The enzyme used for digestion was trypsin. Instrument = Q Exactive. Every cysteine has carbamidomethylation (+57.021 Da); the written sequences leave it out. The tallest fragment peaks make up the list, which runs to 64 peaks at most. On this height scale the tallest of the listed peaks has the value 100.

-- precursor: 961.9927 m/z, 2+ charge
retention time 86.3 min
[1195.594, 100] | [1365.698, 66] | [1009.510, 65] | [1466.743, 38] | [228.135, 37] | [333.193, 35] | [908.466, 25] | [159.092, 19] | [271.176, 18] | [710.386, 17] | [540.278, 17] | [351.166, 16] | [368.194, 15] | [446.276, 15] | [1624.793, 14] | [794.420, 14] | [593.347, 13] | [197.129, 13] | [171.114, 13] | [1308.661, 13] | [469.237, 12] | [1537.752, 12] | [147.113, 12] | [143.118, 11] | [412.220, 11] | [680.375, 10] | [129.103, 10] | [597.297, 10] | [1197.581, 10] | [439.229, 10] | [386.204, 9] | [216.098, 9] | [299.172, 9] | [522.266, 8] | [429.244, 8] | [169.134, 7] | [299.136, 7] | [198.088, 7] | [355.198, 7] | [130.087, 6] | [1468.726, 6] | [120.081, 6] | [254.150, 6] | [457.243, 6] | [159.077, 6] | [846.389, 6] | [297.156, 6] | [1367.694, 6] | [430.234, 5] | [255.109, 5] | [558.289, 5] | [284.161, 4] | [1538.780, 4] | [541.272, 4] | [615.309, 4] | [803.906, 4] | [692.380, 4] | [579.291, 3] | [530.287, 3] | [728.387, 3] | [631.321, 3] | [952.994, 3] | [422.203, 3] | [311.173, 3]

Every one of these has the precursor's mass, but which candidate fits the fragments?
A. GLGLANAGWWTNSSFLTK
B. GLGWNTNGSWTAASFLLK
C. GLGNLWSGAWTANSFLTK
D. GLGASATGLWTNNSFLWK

(D)

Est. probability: 0.99
Labelled peaks: immonium F = 120.081; y1-H2O = 129.103; y1-NH3 = 130.087; a2 = 143.118; y1 = 147.113; int(AS) = 159.077; immonium W = 159.092; b2 = 171.114; int(TN-H2O) = 198.088; int(TN) = 216.098; b3 = 228.135; a4 = 271.176; b4 = 299.172; y2 = 333.193; b5-H2O = 368.194; b5 = 386.204; y3-NH3 = 429.244; b6-H2O = 439.229; y3 = 446.276; b6 = 457.243; b7-H2O = 540.278; b7 = 558.289; y4 = 593.347; b8-H2O = 597.297; b8 = 615.309; y5 = 680.375; b9-H2O = 710.386; b9 = 728.387; y6 = 794.420; y14-H2O 2+ = 803.906; y7 = 908.466; parent-H2O 2+ = 952.994; y8 = 1009.510; y9 = 1195.594; y10 = 1308.661; y11 = 1365.698; y12 = 1466.743; y14 = 1624.793